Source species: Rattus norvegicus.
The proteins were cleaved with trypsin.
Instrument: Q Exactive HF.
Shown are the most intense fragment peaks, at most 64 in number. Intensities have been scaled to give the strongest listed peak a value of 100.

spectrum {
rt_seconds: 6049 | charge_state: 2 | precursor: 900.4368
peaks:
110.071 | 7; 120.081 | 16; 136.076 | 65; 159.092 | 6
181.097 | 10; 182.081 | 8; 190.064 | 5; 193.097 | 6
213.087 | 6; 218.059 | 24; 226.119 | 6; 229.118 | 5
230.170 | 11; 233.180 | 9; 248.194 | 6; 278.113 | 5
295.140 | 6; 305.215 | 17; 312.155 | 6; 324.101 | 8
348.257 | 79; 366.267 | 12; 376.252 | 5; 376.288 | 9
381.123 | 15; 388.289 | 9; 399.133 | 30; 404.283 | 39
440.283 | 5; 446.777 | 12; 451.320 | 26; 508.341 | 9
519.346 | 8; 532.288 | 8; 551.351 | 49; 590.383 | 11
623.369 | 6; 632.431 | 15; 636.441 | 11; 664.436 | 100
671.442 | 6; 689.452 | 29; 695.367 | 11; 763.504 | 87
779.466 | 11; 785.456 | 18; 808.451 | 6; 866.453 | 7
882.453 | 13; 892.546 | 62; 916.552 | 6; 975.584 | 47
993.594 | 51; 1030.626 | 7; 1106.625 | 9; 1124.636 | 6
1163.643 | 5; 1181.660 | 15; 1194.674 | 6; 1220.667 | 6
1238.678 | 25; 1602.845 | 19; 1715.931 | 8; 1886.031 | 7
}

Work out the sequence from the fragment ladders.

Precursor at m/z 900.4368 and 2+, hence neutral mass 1798.859 Da.

b series, read from the N-terminus, beginning at a proton (1.007):
b1 404.283: +403.276 = V with the terminal +304.21
b2 551.351: +147.068 = F
b3 664.436: +113.085 = L/I
b4 763.504: +99.068 = V
b5 892.546: +129.042 = E
b6 993.594: +101.048 = T
b7 1124.636: +131.042 = M
b8 1181.660: +57.024 = G
b9 1238.678: +57.018 = G
Final b -> MH+ less water: 543.18 = residues not identified by this step

That gives [TMTpro]-VFLVETMGG[gap 543.18]; these steps do not settle the rest. Each L may be isoleucine.

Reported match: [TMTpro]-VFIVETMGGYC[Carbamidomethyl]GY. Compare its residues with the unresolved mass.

543.18 = YC[Carbamidomethyl]GY (calculated 543.179)
Whole peptide: calculated 1798.859 Da, measured 1798.859.

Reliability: 99%
Peak assignments: 664.436: b(3), 763.504: b(4), 136.076: Imm-Y, 892.546: b(5), 993.594: b(6), 551.351: b(2), 975.584: b(6)-H2O, 404.283: b(1), 399.133: y(3), 1238.678: b(9), 218.059: C[Carbamidomethyl]G internal, 305.215: intact tag, 120.081: Imm-F, 1181.660: b(8), 381.123: y(3)-H2O, 636.441: a(3), 376.288: a(1), 1106.625: b(7)-H2O, 182.081: y(1), 324.101: YC[Carbamidomethyl] internal, 1124.636: b(7), 1220.667: b(9)-H2O, 278.113: GGY internal, 1163.643: b(8)-H2O, 229.118: VE internal, 190.064: C[Carbamidomethyl]G-CO internal